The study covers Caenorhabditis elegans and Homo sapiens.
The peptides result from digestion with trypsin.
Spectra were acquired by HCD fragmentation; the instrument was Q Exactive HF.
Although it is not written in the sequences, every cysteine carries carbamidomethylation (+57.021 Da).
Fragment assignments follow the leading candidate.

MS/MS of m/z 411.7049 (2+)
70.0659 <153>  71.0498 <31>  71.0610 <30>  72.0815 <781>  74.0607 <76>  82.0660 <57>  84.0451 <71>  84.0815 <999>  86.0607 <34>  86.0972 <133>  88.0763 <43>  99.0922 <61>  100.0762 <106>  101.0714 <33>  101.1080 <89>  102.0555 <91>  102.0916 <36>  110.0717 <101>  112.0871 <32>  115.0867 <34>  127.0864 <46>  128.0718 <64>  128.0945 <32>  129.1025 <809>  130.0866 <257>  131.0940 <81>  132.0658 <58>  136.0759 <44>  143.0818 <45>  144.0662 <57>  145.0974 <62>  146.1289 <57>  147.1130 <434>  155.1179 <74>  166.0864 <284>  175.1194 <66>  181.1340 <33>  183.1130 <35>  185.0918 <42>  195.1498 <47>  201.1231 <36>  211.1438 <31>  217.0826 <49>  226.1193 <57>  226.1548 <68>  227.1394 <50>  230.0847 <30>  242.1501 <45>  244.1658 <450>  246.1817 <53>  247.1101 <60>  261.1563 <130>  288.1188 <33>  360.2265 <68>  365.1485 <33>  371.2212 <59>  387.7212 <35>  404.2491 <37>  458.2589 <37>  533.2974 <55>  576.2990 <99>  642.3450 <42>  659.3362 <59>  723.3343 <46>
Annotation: 147.1130 = y(1) +K, 261.1563 = y(2) +N, 360.2265 = y(3) +V, 576.2990 = y(5) +SE, 723.3343 = y(6) +M[Oxidation], 247.1101 = b(2) +VM[Oxidation], 129.1025 = y(1)-H2O, 130.0866 = y(1)-NH3, 659.3362 = y(6)-CH4SO, 183.1130 = b(2)-CH4SO, 72.0815 = Imm-V, 84.0451 = Imm-E-H2O, 84.0815 = Imm-K-NH3, 101.1080 = Imm-K, 102.0555 = Imm-E
Best hit: VM[Oxidation]SEVNK
Certainty: very high
Mods: oxidation on M2 | Elemental formula: C33H59N9O13S | Calculated monoisotopic mass: 821.3953 Da | Mass error: -0.1 ppm | Matched intensity: 55% | From protein: Long-chain-fatty-acid--CoA ligase (acs-13, V6CLI5) | Residues: 405-411 | Taxon: Caenorhabditis elegans | Order not fixed by the main ion series: S3-E4